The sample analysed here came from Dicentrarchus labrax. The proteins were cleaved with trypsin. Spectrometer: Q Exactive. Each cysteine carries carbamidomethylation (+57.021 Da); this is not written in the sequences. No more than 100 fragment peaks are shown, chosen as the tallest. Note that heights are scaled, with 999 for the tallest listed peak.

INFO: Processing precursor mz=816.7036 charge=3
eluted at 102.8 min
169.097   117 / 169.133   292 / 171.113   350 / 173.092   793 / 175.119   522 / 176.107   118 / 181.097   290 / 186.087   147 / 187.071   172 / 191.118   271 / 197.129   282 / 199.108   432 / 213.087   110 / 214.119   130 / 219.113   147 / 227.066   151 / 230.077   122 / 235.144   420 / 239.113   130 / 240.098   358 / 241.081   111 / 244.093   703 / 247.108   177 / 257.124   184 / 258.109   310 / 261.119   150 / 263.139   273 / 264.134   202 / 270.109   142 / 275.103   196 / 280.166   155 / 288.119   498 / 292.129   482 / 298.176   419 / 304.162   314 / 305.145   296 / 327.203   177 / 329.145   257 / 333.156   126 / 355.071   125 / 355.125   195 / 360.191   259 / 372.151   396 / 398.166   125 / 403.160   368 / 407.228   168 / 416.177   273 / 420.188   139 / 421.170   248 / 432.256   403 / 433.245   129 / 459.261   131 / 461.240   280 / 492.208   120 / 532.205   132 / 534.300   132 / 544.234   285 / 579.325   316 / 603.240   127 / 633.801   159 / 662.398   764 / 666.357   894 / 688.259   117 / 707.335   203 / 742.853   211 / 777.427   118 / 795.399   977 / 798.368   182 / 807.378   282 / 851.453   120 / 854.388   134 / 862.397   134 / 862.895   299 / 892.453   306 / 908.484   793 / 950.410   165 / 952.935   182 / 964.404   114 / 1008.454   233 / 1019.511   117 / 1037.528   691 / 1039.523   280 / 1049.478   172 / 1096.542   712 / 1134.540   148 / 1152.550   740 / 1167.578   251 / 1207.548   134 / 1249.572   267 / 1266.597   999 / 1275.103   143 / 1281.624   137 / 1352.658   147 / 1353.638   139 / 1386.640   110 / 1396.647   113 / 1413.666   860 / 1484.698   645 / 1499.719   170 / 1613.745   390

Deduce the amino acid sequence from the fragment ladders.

Taking the precursor at m/z 816.7036 with its charge of 3+, we get a neutral mass of 2447.089 Da.

y series | from C-terminus | start H2O + H+ (19.018):
y1 175.119: +156.101 = R
y2 304.162: +129.043 = E
y3 432.256: +128.094 = K
y4 579.325: +147.069 = F
y5 666.357: +87.032 = S
y6 795.399: +129.042 = E
y7 908.484: +113.085 = L/I
y8 1037.528: +129.044 = E
y9 1152.550: +115.022 = D
y10 1266.597: +114.047 = N
y11 1413.666: +147.069 = F
y12 1484.698: +71.032 = A
y13 1613.745: +129.047 = E
Going from the last y ion to the whole peptide (MH+): 834.35 = unidentified residues

b series read N-terminus first; origin at a proton (1.007):
b2 173.092: +172.085 = a gap that could be A + T
b3 288.119: +115.027 = D
b4 416.177: +128.058 = Q
b5 544.234: +128.057 = Q
b(n) 964.404: +420.170 = unidentified residues

The complement of y 1613.745 lies 291.12 from b 544.234: a gap that could be Q + Y

What the steps support is [172.085]DQQ[291.12]EAFNDELESFKER; they leave the rest open. Read L as L or I.

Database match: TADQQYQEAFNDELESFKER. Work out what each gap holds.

Gap 172.085 -> TA (172.085)
Gap 291.12 -> YQ (291.122)
Total: 2447.088 Da calculated, 2447.089 Da from the precursor.

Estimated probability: 99%
Assigned peaks: 173.092 b_2, 175.119 y_1, 187.071 internal-AD, 191.118 internal-AF-CO, 219.113 internal-AF, 230.077 internal-ND, 240.098 internal-QE-H2O, 244.093 internal-DQ, 257.124 internal-QQ, 258.109 internal-QE, 264.134 internal-QY-CO, 270.109 b_3-H2O, 288.119 b_3, 292.129 internal-QY, 304.162 y_2, 329.145 internal-QEA, 333.156 internal-AFN, 372.151 internal-DQQ, 398.166 b_4-H2O, 403.160 internal-YQE-H2O, 416.177 b_4, 420.188 internal-QQY, 421.170 internal-YQE, 432.256 y_3, 492.208 internal-YQEA, 544.234 b_5, 579.325 y_4, 633.801 y_10++, 666.357 y_5, 707.335 y_11++, 742.853 y_12++, 795.399 y_6, 798.368 y_13-H2O++, 807.378 y_13++, 862.397 y_14-H2O++, 862.895 y_14-NH3++, 908.484 y_7, 952.935 y_15++, 964.404 b_8, 1008.454 y_16-NH3++, 1019.511 y_8-H2O, 1037.528 y_8, 1134.540 y_9-H2O, 1152.550 y_9, 1249.572 y_10-NH3, 1266.597 y_10, 1396.647 y_11-NH3, 1413.666 y_11, 1484.698 y_12, 1613.745 y_13